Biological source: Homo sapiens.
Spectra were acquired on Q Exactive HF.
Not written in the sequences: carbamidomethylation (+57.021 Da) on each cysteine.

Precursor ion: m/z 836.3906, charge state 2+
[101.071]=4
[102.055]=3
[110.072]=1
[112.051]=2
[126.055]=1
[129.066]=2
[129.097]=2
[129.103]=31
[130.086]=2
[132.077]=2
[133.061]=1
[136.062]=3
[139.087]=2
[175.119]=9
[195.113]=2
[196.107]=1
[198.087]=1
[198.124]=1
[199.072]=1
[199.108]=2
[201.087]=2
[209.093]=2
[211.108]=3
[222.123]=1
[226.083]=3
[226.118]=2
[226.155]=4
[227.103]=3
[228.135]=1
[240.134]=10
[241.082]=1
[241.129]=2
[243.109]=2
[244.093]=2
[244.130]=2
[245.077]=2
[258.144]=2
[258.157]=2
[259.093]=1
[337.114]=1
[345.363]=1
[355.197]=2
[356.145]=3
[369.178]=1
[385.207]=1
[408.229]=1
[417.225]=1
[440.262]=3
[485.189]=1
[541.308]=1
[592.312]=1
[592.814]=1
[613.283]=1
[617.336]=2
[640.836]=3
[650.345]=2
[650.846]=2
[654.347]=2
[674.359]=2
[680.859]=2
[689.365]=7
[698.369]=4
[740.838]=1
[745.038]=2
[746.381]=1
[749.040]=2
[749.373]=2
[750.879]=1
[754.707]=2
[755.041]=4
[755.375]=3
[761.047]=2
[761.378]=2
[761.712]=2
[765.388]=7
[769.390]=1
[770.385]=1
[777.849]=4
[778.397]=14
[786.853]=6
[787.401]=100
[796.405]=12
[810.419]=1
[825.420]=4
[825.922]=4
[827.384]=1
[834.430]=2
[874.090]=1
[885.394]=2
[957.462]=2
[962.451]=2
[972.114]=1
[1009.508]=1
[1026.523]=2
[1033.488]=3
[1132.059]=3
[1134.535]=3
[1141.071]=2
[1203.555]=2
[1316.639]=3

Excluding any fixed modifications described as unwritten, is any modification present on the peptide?
Yes - phosphorylation on S4.

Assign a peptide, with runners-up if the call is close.
TRLS[Phospho]TASEETVQNR
Reliability: fairly high, 85%
Close rivals: TRLST[Phospho]ASEETVQNR (very low, 10%)
The peaks do not settle the modification site.

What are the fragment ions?
787.40 -> p-H3PO4^2, 175.12 -> y1, 101.07 -> immonium Q, 102.06 -> immonium E, 440.26 -> b4-H3PO4, 1033.49 -> y9, 1316.64 -> y12-H3PO4, 1134.54 -> y10, 241.13 -> b2-NH3, 617.34 -> y5, 1203.56 -> y11-H3PO4, 962.45 -> y8, 957.46 -> b9-H3PO4, 258.16 -> b2, 746.38 -> y6, 827.38 -> p-H2O^2, 417.23 -> y3, 541.31 -> b5-H3PO4

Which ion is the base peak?
The signal at m/z 787.401 is annotated p-H3PO4^2: the whole peptide after loss of phosphoric acid.

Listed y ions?
y1, y3, y5, y6, y8, y9 and y10.